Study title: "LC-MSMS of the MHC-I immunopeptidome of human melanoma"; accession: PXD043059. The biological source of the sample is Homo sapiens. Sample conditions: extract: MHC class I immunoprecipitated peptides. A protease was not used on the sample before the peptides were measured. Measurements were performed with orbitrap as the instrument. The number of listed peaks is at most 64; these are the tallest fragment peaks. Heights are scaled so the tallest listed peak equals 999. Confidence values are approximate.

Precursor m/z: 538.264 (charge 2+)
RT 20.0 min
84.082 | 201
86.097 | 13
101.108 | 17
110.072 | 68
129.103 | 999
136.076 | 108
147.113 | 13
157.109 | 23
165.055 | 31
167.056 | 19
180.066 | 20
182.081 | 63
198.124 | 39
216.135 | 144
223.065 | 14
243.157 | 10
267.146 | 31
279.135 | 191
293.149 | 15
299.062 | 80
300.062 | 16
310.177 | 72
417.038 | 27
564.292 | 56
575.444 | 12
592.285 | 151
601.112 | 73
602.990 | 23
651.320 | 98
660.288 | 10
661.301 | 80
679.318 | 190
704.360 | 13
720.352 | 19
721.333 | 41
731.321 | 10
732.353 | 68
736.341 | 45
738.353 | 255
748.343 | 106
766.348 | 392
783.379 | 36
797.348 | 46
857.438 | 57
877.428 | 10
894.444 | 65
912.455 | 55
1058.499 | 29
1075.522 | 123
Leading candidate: RQSGYSSKY, probability 0.98
Modifications: none | Intensity explained: 47% | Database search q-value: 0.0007 | Protein's organism: Homo sapiens | Stretches of unproven order: R1-Y5
Fragment ions: y1 (182.08), y2 (310.18), b5 (592.29), b6 (679.32), b7 (766.35), b8 (894.44), y2-NH3 (293.15), b6-H2O (661.30), b7-H2O (748.34), a5 (564.29), a6 (651.32), a7 (738.35), prec (1075.52), Imm-K-NH3 (84.08), Imm-K (101.11), Imm-Y (136.08)